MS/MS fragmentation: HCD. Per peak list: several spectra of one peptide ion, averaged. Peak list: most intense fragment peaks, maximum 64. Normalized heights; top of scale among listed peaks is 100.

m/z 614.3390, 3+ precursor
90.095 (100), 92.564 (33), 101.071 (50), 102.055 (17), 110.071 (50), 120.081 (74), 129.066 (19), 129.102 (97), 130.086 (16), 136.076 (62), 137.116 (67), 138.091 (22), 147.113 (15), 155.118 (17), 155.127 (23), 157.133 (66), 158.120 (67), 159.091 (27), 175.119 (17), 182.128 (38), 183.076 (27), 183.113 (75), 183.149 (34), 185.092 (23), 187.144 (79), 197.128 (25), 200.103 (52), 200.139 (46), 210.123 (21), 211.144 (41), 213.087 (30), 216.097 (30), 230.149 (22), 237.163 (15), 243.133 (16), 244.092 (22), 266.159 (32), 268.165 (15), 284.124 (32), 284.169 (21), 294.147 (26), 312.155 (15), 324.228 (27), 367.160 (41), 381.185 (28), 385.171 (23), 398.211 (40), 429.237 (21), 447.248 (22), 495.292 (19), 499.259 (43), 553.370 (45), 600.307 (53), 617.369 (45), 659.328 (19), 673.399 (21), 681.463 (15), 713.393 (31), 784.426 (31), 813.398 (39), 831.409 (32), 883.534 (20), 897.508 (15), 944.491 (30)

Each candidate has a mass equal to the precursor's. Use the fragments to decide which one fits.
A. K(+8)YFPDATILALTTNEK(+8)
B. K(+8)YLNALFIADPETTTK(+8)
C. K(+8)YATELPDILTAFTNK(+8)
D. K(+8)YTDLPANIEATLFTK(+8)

Candidate A. Tally of matched b and y ions: 12 for A, 1 for B, 1 for C and 2 for D.

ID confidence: 0.99
Marked peaks:
102.055  immonium E
120.081  immonium F
136.076  immonium Y
137.116  y(1)-H2O
155.127  y(1)
266.159  y(2)-H2O
284.124  int(PDA)
284.169  y(2)
381.185  y(3)-NH3
385.171  int(PDAT)
398.211  y(3)
429.237  b(3)-H2O
447.248  b(3)
499.259  y(4)
600.307  y(5)
659.328  b(5)
713.393  y(6)
784.426  y(7)
813.398  b(7)-H2O
831.409  b(7)
897.508  y(8)
944.491  b(8)